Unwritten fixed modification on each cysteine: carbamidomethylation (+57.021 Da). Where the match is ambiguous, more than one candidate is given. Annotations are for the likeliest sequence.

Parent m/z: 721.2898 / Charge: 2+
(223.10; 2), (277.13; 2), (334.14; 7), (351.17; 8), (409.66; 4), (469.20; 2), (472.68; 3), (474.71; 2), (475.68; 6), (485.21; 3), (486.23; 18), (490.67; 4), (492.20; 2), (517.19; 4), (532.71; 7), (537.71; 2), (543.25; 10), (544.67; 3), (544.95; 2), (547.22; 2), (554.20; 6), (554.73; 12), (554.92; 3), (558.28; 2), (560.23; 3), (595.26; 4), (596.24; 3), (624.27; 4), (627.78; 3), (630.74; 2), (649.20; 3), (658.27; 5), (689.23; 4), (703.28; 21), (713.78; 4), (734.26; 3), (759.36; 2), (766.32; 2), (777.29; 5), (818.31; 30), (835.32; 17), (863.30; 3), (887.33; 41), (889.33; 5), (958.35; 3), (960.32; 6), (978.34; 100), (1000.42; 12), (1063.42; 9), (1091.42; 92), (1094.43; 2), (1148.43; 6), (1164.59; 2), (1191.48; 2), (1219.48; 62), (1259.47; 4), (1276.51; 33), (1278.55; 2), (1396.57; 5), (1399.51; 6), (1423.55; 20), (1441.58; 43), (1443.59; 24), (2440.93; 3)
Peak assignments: 223.10 y(2); 351.17 y(3); 624.27 y(5); 486.23 b(4); 543.25 b(5); 703.28 b(6); 818.31 b(7); 409.66 b(7)^2; 978.34 b(8); 1091.42 b(9); 1219.48 b(10); 1276.51 b(11); 334.14 y(3)-NH3; 469.20 b(4)-NH3; 960.32 b(8)-H2O; 1259.47 b(11)-NH3; 1063.42 a(9); 1191.48 a(10); 1441.58 p
Ranking:
- REAEGCDCLQGF | 0.99
Mods: only the fixed ones
Calculated mass: 1440.5762 Da
Precursor mass error: -7.7 ppm
Intensity explained: 64%
Backbone bonds with an ion: 8 of 11
Protein: Tubulin beta chain (PDIGIT_LOCUS981, A0A9W4XDQ7)
Protein positions: 182-193
Organism: Periconia digitata
Observed mass: 1440.565 Da
Residues the ladder does not order: R1-E4

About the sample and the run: Sample from Periconia digitata. Proteins were subjected to digestion with trypsin. Spectra from timsTOF Pro.